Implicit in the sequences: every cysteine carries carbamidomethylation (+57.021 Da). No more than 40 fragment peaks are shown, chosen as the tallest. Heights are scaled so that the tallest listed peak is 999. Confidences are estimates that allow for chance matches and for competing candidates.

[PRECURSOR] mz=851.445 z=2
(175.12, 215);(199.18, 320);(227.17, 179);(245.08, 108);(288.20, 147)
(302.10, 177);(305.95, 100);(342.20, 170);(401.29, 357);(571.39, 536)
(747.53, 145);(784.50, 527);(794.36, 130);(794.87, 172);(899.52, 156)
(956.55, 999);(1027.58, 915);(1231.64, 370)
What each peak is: y(1) at 175.12, a(2) at 199.18, b(2) at 227.17, internal-DE at 245.08, y(2) at 288.20, internal-DEG at 302.10, b(3) at 342.20, y(3) at 401.29, y(5) at 571.39, y(7) at 784.50, y(8) at 899.52, y(9) at 956.55, y(10) at 1027.58, y(12) at 1231.64
Top hit: LLDEGM(ox)AGDNVGLLLR
Posterior probability: 99%
Modified residues: oxidation on M6; Elemental formula: C72H124N20O25S; Intensity explained: 90%; Backbone bonds with an ion: 11 of 15; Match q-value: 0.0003; Residues the ladder does not order: G5-M6, N10-V11, G12-L13

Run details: Proteins were cut into peptides with trypsin. Mass spectrometer: Q Exactive.